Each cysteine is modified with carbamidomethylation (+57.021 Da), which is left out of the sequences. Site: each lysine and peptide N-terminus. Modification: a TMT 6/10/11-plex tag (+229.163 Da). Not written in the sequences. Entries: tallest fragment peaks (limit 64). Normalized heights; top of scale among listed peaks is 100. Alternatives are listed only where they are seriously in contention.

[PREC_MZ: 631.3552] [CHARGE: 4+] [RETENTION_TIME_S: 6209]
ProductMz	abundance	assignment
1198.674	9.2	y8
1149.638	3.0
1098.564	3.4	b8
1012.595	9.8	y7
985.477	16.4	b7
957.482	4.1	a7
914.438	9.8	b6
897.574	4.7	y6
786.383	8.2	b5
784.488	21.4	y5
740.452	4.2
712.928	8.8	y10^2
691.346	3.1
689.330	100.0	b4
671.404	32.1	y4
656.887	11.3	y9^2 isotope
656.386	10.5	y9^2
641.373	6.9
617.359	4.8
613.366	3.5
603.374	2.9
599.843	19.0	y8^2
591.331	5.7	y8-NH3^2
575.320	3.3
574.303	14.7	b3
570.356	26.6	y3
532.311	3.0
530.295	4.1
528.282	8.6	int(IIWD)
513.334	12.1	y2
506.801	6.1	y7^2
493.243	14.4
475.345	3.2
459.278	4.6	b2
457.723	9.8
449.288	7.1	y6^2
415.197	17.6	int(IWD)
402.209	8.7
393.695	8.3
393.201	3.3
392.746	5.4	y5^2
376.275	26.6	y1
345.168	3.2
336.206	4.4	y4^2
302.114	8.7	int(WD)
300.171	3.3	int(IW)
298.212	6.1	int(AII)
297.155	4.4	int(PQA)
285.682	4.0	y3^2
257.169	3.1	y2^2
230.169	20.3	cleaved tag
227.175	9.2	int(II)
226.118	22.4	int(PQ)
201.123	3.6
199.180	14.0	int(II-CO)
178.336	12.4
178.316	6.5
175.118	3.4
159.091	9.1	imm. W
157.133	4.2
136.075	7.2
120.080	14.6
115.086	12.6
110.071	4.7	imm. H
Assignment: TQDDPQAIIIWDILTGHK - 99%
Modifications: only the fixed ones; Calculated mass: 2521.3946 Da; Precursor error: -1.2 ppm; Cleavages seen: 16 of 17; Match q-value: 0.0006; Organism: Homo sapiens; Observed mass: 2521.392 Da; Termini: one end was not made by the enzyme; Order not shown by the fragments: T1-Q2

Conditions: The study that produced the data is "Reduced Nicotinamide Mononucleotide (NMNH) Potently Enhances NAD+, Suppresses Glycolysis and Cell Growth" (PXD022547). The sample is from Homo sapiens. Experimental condition: material: cultured cells. Proteins were proteolysed with trypsin. Data were collected with HCD fragmentation on Orbitrap Fusion Lumos.